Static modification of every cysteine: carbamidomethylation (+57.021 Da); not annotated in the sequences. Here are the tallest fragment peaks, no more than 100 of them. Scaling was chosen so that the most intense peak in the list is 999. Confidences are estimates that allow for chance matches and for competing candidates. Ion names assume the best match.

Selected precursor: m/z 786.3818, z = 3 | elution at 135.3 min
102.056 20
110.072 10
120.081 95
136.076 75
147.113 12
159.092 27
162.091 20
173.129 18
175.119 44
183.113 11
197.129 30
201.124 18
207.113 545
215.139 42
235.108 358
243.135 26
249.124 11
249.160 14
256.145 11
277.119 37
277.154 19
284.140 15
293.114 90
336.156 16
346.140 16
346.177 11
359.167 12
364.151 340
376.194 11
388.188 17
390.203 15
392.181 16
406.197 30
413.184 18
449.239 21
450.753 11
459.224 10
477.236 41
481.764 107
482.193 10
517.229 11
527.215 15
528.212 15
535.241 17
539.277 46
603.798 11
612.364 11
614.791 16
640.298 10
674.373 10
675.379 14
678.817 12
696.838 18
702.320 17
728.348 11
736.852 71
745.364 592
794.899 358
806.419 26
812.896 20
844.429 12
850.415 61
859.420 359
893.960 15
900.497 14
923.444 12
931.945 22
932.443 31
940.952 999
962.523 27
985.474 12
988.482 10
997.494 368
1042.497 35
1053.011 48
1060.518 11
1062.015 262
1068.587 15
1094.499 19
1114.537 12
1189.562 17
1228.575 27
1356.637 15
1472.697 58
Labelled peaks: y_1 +R (175.119) | y_3 +NS (376.194) | y_6 +SLV (675.379) | y_7 +M (806.419) | y_8 +R (962.523) | y_8^2 (481.764) | y_9^2 +D (539.277) | y_10^2 +E (603.798) | y_11^2 +W (696.838) | y_12^2 +P (745.364) | y_13^2 +V (794.899) | y_14^2 +E (859.420) | y_15^2 +Y (940.952) | y_16^2 +I (997.494) | y_17^2 +Q[+0.9840] (1062.015) | b_2 +SF (235.108) | b_3 +Q[+0.9840] (364.151) | b_4 +I (477.236) | b_5 +Y (640.298) | y_3-NH3 (359.167) | y_9-NH3 (1060.518) | y_10-NH3 (1189.562) | y_12-NH3 (1472.697) | y_12-NH3^2 (736.852) | y_14-H2O^2 (850.415) | y_15-H2O^2 (931.945) | y_15-NH3^2 (932.443) | y_16-H2O^2 (988.482) | y_17-H2O^2 (1053.011) | b_3-H2O (346.140) | b_4-H2O (459.224) | a_2 (207.113) | a_3 (336.156) | a_4 (449.239) | internal SL-CO (173.129) | internal SL-H2O (183.113) | internal VP (197.129) | internal SL (201.124) | internal Q[+0.9840]I-CO (215.139) | internal Q[+0.9840]I (243.135) | internal FQ[+0.9840]-CO (249.124) | internal IY-CO (249.160) | internal PW-CO (256.145) | internal FQ[+0.9840] (277.119) | internal IY (277.154) | internal PW (284.140) | internal YE (293.114) | internal FQ[+0.9840]I (390.203) | internal YEV (392.181) | internal Q[+0.9840]IY (406.197) | internal PWE (413.184) | internal PWED (528.212) | internal Q[+0.9840]IYE (535.241) | E immonium (102.056) | F immonium (120.081) | Y immonium (136.076) | W immonium (159.092)
Possible sequences:
#1 SFQ[+0.9840]IYEVPWEDRMSLVNSR: 99%
PTMs: deamidation on Q3; Molecular formula: C105H157N27O33S; Matched intensity: 93%; From protein: Cystatin-SA (CST2, P09228); Species: Homo sapiens; Residues whose order the peaks leave open: S1-F2, S14-V16, N17-S18

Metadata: The material is from Homo sapiens. Recorded for this sample: material: stimulated saliva; extract: LysC and trypsin digest; method: nano-LC C18 reversed phase, Q Exactive HF, top12 DDA HCD. Ions fragmented via HCD.